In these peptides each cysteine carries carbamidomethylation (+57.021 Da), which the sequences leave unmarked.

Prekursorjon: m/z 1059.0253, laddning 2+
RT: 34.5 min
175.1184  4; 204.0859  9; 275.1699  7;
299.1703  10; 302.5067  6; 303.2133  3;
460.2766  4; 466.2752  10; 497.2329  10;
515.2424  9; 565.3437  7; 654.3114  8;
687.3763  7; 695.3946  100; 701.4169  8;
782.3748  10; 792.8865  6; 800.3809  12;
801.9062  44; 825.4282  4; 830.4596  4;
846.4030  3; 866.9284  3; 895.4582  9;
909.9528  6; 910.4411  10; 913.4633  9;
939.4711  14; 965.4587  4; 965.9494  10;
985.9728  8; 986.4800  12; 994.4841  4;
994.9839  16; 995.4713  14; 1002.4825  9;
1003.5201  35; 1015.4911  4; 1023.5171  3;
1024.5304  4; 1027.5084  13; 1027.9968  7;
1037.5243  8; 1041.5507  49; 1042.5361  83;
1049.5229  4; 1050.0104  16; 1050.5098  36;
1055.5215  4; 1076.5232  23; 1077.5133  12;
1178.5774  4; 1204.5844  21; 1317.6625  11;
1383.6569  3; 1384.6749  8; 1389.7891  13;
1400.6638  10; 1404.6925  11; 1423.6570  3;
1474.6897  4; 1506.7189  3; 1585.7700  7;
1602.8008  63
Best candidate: LGQSEPTSLQHNMEVYRK (0.99)
Modifications: none
Chemical formula: C90H145N27O30S
Theoretical neutral mass: 2116.0371 Da
Error: -0.5 ppm
Explained intensity: 45%
From protein: transketolase (100115215, A0A7M7G1J0)
Taxon: Nasonia vitripennis
Observed mass: 2116.036 Da
Order not fixed by the main ion series: G2-Q3, S4-E5, P6-T7
Ions assigned:
m/z 1602.8008: y13
m/z 801.9062: y13²⁺
m/z 1050.5098: precursor-NH3²⁺
m/z 1076.5232: y8
m/z 1204.5844: y9
m/z 1050.0104: precursor-H2O²⁺
m/z 939.4711: y7
m/z 800.3809: b8
m/z 986.4800: b17²⁺ 13C
m/z 1404.6925: y11
m/z 1317.6625: y10
m/z 299.1703: b3
m/z 466.2752: y3
m/z 497.2329: b5-H2O
m/z 782.3748: b8-H2O
m/z 1002.4825: y17²⁺
m/z 913.4633: b9
m/z 515.2424: b5
m/z 895.4582: b9-H2O
m/z 985.9728: b17²⁺
m/z 1585.7700: y13-NH3
m/z 565.3437: y4
m/z 909.9528: y15²⁺
m/z 965.4587: y16-NH3²⁺
m/z 1178.5774: b11
m/z 825.4282: y6
m/z 1423.6570: b13
m/z 1023.5171: b10-H2O
m/z 303.2133: y2

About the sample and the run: The biological source of the sample is Nasonia vitripennis. The protein sample was treated with trypsin for digestion. MS/MS acquired on Q Exactive HF.